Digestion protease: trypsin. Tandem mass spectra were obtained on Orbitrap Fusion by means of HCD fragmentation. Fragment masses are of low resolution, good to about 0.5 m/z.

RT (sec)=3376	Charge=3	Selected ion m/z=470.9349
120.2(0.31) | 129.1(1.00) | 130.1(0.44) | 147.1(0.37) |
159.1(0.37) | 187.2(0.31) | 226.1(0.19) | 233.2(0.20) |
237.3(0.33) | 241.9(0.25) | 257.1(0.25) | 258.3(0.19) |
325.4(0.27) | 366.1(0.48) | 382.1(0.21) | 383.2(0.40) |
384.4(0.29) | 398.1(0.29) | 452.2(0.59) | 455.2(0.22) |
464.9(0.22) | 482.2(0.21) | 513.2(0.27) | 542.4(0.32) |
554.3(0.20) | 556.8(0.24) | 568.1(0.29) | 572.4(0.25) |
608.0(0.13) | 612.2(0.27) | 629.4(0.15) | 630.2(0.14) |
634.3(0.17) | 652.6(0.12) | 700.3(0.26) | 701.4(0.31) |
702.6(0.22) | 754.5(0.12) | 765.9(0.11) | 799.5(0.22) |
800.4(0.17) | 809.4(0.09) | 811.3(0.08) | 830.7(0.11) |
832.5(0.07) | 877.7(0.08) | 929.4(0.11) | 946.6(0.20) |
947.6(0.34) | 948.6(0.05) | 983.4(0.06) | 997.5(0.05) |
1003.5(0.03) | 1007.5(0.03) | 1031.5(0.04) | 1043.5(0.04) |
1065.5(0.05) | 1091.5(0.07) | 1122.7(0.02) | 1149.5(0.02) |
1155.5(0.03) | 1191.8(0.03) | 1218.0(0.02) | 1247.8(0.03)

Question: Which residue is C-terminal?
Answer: Lysine, written K.

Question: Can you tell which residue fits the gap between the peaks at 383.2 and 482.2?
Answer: Peak-to-peak difference 99.0; matches valine (V), residue mass 99.1.

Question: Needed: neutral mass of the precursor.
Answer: The m/z less the proton mass (1.00728), all multiplied by 3, is 1409.783 Da.

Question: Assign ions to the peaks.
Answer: 147.1 y1, 383.2 y3, 482.2 y4, 629.4 y5, 700.3 y6, 799.5 y7, 946.6 y8, 542.4 y9++, 233.2 b4++, 612.2 b5, 929.4 b8, 129.1 y1-H2O, 366.1 y3-NH3, 187.2 a2, 120.2 imm F

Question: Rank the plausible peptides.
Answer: VDLHFVAFVHVK
Estimated probability: 99%

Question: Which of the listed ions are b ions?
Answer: b4, b5 and b8.

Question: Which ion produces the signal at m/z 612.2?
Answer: m/z: 612.2 | Ion: b5 | Description: the first 5 residues (VDLHF), charge 1+

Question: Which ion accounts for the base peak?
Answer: You are looking at y1-H2O at m/z 129.1, which corresponds to the last residue (K), charge 1+ after loss of water.

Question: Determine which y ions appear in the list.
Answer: y1, y3, y4, y5, y6, y7, y8 and y9.